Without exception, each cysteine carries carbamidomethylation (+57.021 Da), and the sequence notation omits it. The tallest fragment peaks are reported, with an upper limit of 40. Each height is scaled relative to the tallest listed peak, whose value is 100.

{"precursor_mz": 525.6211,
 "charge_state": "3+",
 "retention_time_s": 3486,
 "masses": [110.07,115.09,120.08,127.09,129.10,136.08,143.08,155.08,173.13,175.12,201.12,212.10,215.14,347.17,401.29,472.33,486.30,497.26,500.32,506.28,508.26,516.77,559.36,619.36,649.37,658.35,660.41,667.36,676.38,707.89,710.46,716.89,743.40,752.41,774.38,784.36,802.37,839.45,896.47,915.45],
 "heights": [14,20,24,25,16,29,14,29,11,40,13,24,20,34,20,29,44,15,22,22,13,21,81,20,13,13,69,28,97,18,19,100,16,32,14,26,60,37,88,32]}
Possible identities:
- AAVDRDSSLTSALLR: high
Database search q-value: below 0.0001
Protein's organism: Toxoplasma gondii
Observed mass: 1573.841 Da
Order not shown by the fragments: D4-S8
Annotated peaks:
| m/z | ion |
|---|---|
| 175.12 | y1 |
| 401.29 | y3 |
| 472.33 | y4 |
| 559.36 | y5 |
| 660.41 | y6 |
| 667.36 | y12++ |
| 716.89 | y13++ |
| 752.41 | y14++ |
| 143.08 | b2 |
| 802.37 | b8 |
| 915.45 | b9 |
| 658.35 | y12-H2O++ |
| 707.89 | y13-H2O++ |
| 743.40 | y14-H2O++ |
| 784.36 | b8-H2O |
| 115.09 | a2 |
| 774.38 | a8 |
| 173.13 | int(SL-CO) |
| 201.12 | int(SL) |
| 215.14 | int(LT) |

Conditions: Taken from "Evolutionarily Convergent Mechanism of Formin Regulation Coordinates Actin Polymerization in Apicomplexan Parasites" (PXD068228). The sample analysed here came from Toxoplasma gondii ME49. Proteolysis was carried out with trypsin. Run on Orbitrap Eclipse.